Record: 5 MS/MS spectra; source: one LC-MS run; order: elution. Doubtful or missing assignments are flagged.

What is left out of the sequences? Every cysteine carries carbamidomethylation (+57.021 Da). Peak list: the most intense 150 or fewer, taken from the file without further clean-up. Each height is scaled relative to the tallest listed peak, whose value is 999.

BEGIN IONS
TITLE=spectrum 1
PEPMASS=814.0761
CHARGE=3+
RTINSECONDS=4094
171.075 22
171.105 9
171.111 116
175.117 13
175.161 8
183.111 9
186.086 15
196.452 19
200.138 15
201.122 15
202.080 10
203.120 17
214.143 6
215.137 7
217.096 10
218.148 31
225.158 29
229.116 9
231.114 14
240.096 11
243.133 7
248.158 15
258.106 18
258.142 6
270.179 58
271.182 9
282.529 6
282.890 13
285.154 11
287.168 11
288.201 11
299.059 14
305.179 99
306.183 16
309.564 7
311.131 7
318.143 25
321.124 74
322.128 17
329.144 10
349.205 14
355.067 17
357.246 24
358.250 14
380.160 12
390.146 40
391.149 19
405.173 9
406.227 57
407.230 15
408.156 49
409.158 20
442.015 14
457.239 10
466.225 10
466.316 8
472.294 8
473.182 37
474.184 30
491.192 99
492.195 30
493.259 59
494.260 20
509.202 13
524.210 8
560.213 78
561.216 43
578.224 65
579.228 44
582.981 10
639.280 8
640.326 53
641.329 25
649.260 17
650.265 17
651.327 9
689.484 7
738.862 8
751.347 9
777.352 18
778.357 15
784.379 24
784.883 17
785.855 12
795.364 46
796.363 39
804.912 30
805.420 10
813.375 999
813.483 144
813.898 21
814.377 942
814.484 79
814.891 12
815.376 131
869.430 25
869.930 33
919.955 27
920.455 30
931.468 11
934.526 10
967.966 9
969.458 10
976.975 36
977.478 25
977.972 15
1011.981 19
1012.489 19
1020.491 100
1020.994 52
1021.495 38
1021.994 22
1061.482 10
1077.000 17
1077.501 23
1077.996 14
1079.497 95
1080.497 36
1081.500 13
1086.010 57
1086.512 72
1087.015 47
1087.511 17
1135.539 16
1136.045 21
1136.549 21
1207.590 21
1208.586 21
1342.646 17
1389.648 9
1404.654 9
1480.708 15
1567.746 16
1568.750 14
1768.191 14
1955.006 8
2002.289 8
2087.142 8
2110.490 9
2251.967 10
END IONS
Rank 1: VAVMSNTGLSSSVKPEMASGSATTK (99%)
Calculated monoisotopic mass: 2439.1985 Da | Precursor mass error: +3.3 ppm | Bond coverage: 13 of 24 | Protein: Ubiquitin-conjugating enzyme E2 variant 3-like (uevld, A0A671XVE8)
Labelled peaks: 171.111 (b2), 248.158 (y2), 258.142 (internal GLS), 270.179 (b3), 271.182 (b3 iso1), 318.143 (internal VMS), 349.205 (y3), 651.327 (y7), 784.379 (y16(2+)), 784.883 (y16(2+) iso1), 869.430 (y18(2+)), 869.930 (y18(2+) iso1), 919.955 (y19(2+)), 920.455 (y19(2+) iso1), 967.966 (y20-H2O(2+)), 976.975 (y20(2+)), 977.478 (y20(2+) iso1), 977.972 (y20(2+) iso2), 1011.981 (y21-NH3(2+)), 1012.489 (y21-NH3(2+) iso1), 1020.491 (y21(2+)), 1020.994 (y21(2+) iso1), 1021.495 (y21(2+) iso2), 1021.994 (y21(2+) iso3), 1061.482 (y11-H2O), 1077.000 (y22-H2O(2+)), 1077.501 (y22-H2O(2+) iso1), 1077.996 (y22-H2O(2+) iso2), 1079.497 (y11), 1080.497 (y11 iso1), 1081.500 (y11 iso2), 1086.010 (y22(2+)), 1086.512 (y22(2+) iso1), 1087.015 (y22(2+) iso2), 1087.511 (y22(2+) iso3), 1135.539 (y23(2+)), 1136.045 (y23(2+) iso1), 1136.549 (y23(2+) iso2), 1207.590 (y12), 1208.586 (y12 iso1), 1480.708 (y15), 1567.746 (y16), 1568.750 (y16 iso1)

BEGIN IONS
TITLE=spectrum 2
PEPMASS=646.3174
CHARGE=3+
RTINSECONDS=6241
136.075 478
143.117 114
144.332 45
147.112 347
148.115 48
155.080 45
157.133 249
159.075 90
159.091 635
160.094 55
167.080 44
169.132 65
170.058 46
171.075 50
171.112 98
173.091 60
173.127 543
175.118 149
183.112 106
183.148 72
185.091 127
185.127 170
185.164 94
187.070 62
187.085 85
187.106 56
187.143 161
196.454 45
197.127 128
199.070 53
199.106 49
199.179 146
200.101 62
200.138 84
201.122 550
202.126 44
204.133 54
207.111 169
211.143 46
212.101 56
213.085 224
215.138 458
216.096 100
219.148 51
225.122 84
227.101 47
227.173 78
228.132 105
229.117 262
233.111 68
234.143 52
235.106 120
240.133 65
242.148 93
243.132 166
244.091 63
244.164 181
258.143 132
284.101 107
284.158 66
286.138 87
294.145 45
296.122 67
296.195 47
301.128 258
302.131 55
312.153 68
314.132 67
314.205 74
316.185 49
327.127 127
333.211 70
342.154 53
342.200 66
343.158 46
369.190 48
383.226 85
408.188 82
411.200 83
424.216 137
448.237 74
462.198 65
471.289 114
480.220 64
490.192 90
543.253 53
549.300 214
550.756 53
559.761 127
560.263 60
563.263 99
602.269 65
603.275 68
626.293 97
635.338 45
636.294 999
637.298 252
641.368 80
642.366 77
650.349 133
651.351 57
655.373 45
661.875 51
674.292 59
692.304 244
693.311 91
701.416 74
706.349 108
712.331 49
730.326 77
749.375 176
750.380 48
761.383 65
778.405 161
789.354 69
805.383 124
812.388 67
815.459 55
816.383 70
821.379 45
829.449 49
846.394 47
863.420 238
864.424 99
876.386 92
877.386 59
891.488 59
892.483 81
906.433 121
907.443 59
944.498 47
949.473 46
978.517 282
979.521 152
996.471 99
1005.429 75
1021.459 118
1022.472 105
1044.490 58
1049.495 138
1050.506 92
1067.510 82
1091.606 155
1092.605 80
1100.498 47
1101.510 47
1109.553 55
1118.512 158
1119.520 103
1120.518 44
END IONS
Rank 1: VELCTLTPDTIEDDSVK with an M+2 precursor (99%)
Calculated monoisotopic mass: 1933.9190 Da | Bond coverage: 12 of 16
Labelled peaks: 147.112 (y1), 148.115 (y1 iso1), 201.122 (a2), 202.126 (a2 iso1), 229.117 (b2), 314.205 (a3), 316.185 (y3-NH3), 333.211 (y3), 342.200 (b3), 448.237 (y4), 550.756 (y10-H2O(2+)), 559.761 (y10(2+)), 560.263 (y10(2+) iso1), 563.263 (y5), 603.275 (b5), 674.292 (y6-H2O), 692.304 (y6), 693.311 (y6 iso1), 805.383 (y7), 906.433 (y8), 907.443 (y8 iso1), 1021.459 (y9), 1100.498 (y10-H2O), 1101.510 (y10-H2O iso1), 1118.512 (y10), 1119.520 (y10 iso1), 1120.518 (y10 iso2)

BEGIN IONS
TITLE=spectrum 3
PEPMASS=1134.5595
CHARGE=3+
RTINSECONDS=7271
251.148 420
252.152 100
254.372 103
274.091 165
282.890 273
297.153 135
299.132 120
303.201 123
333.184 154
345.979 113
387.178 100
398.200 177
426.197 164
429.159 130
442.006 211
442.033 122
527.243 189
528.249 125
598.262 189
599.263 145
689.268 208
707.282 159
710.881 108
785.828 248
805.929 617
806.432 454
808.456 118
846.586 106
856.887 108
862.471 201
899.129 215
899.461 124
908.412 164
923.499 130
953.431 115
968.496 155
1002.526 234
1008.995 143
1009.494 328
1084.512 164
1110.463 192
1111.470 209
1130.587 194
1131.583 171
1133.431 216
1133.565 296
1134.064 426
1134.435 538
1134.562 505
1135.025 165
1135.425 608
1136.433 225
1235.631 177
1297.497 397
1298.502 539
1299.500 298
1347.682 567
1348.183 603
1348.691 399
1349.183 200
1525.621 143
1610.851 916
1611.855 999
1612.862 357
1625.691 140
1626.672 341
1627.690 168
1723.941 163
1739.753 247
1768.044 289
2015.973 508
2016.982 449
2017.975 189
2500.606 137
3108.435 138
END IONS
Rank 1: SLMGCGTPQGDTSANTVLPNGLVQGHAYAVTGVK with an M+1 precursor (60%)
Labelled peaks: 303.201 (y3), 689.268 (b7-H2O), 707.282 (b7), 805.929 (y16(2+)), 806.432 (y16(2+) iso1), 808.456 (y8), 862.471 (y17(2+)), 1002.526 (y10), 1130.587 (y11), 1131.583 (y11 iso1), 1347.682 (y27(2+)), 1348.183 (y27(2+) iso1), 1348.691 (y27(2+) iso2), 1349.183 (y27(2+) iso3), 1610.851 (y16), 1611.855 (y16 iso1), 1612.862 (y16 iso2), 1723.941 (y17)

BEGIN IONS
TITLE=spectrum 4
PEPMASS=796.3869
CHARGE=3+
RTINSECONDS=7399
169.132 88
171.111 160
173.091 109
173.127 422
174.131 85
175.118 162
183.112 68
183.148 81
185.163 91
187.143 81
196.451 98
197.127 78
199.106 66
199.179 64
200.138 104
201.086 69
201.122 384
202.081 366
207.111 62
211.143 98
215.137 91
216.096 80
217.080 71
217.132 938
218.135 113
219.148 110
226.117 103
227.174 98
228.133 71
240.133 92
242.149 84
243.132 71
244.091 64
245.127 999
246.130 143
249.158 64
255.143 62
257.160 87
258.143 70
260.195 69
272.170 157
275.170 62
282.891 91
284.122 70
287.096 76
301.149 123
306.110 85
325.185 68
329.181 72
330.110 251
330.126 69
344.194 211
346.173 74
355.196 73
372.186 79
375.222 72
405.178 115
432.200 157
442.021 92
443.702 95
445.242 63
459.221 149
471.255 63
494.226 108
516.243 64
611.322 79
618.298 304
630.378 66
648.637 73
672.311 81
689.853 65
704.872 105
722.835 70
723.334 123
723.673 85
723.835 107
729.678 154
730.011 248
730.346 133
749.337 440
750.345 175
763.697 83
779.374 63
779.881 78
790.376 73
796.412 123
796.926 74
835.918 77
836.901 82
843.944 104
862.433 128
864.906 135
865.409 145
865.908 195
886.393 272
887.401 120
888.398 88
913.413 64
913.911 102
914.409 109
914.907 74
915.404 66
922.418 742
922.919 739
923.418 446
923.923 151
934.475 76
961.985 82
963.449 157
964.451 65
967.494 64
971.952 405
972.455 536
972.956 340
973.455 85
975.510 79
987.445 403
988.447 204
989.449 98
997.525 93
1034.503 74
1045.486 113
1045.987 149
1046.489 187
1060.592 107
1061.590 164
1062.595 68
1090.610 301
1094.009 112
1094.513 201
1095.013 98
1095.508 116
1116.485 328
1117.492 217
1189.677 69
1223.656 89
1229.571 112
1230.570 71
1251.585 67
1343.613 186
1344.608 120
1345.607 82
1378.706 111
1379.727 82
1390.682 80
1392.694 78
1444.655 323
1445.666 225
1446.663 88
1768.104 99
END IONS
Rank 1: VTPFVN[+0.9840]GNITNLETHMSVCPR (98%)
Calculated monoisotopic mass: 2386.1410 Da | Precursor mass error: -0.9 ppm | Bond coverage: 17 of 20 | Protein: Interferon-induced protein 35 (IFI35, A0A671X926)
Labelled peaks: 173.127 (a2), 174.131 (a2 iso1), 175.118 (y1), 183.112 (b2-H2O), 201.122 (b2), 255.143 (y2-NH3), 272.170 (y2), 287.096 (internal N[+0.9840]GN), 329.181 (internal NIT), 344.194 (internal PFV), 346.173 (internal TPF), 432.200 (y3), 443.702 (y7(2+)), 445.242 (b4), 459.221 (internal PFVN[+0.9840]), 494.226 (y8(2+)), 516.243 (internal PFVN[+0.9840]G), 618.298 (y5), 672.311 (y11(2+)), 722.835 (y12(2+)), 723.334 (y12(2+) iso1), 723.835 (y12(2+) iso2), 729.678 (y19(3+)), 730.011 (y19(3+) iso1), 730.346 (y19(3+) iso2), 749.337 (y6), 750.345 (y6 iso1), 779.374 (y13(2+)), 779.881 (y13(2+) iso1), 790.376 (p-H2O(3+)), 864.906 (y15(2+)), 865.409 (y15(2+) iso1), 865.908 (y15(2+) iso2), 886.393 (y7), 887.401 (y7 iso1), 888.398 (y7 iso2), 913.413 (y16-H2O(2+)), 913.911 (y16-NH3(2+)), 914.409 (y16-NH3(2+) iso1), 914.907 (y16-NH3(2+) iso2), 915.404 (y16-NH3(2+) iso3), 922.418 (y16(2+)), 922.919 (y16(2+) iso1), 923.418 (y16(2+) iso2), 923.923 (y16(2+) iso3), 971.952 (y17(2+)), 972.455 (y17(2+) iso1), 972.956 (y17(2+) iso2), 973.455 (y17(2+) iso3), 987.445 (y8), 988.447 (y8 iso1), 989.449 (y8 iso2), 1045.486 (y18(2+)), 1045.987 (y18(2+) iso1), 1046.489 (y18(2+) iso2), 1094.009 (y19(2+)), 1094.513 (y19(2+) iso1), 1095.013 (y19(2+) iso2), 1095.508 (y19(2+) iso3), 1116.485 (y9), 1117.492 (y9 iso1), 1229.571 (y10), 1230.570 (y10 iso1), 1343.613 (y11), 1344.608 (y11 iso1), 1345.607 (y11 iso2), 1444.655 (y12), 1445.666 (y12 iso1), 1446.663 (y12 iso2)

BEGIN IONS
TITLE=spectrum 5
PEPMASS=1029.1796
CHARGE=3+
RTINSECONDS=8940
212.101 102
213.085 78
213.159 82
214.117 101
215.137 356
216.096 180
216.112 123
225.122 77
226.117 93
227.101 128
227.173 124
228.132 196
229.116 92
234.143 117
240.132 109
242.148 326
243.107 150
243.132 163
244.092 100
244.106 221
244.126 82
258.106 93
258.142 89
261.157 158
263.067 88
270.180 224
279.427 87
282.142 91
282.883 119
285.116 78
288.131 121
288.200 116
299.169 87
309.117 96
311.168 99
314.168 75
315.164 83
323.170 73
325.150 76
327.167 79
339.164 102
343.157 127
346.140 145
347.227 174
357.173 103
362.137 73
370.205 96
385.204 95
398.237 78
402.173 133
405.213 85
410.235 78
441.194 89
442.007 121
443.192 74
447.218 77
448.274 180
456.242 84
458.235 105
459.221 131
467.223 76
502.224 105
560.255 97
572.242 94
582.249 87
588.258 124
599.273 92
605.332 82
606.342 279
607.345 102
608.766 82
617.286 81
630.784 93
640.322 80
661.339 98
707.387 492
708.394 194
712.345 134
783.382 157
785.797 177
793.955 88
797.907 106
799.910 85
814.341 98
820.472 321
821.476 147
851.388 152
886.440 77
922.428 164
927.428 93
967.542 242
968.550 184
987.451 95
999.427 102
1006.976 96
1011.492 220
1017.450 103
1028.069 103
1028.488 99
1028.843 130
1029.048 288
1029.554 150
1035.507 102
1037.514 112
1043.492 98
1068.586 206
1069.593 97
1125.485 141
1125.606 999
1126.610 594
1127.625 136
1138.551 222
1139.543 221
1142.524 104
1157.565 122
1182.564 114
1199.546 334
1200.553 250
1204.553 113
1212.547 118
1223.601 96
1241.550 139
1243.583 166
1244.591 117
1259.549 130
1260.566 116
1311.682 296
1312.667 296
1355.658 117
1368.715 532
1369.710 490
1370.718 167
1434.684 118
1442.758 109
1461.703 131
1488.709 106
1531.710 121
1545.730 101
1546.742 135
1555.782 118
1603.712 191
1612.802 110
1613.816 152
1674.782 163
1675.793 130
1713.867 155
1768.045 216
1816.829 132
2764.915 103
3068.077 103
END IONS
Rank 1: GQGLENTMGQSGVITGWGWGTFLTSATSLK with an M+1 precursor (90%)
Calculated monoisotopic mass: 3083.5022 Da | Bond coverage: 13 of 29 | Protein: Haptoglobin (hp, A0A1Z1ED51)
Labelled peaks: 226.117 (internal SGV-H2O), 243.107 (b3), 244.126 (internal SGV), 270.180 (internal GVI), 299.169 (internal QGL), 339.164 (b4-NH3), 347.227 (y3), 357.173 (internal LEN), 402.173 (internal TGWG), 448.274 (y4), 458.235 (internal ITGW), 467.223 (b5-H2O), 582.249 (b6-NH3), 599.273 (b6), 606.342 (y6), 607.345 (y6 iso1), 707.387 (y7), 708.394 (y7 iso1), 814.341 (b8-NH3), 820.472 (y8), 821.476 (y8 iso1), 967.542 (y9), 968.550 (y9 iso1), 1068.586 (y10), 1069.593 (y10 iso1), 1125.606 (y11), 1126.610 (y11 iso1), 1241.550 (b13-H2O), 1259.549 (b13), 1311.682 (y12), 1368.715 (y13), 1369.710 (y13 iso1), 1370.718 (y13 iso2)

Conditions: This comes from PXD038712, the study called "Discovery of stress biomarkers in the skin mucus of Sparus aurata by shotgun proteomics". Species: Sparus aurata. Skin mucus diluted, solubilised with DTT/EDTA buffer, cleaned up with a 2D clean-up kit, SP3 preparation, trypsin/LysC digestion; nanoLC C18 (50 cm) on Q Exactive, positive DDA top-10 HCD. Experimental condition: material: skin mucus; treatment: hypoxia. The digesting enzyme was trypsin. The experiment used Q Exactive as its mass spectrometer.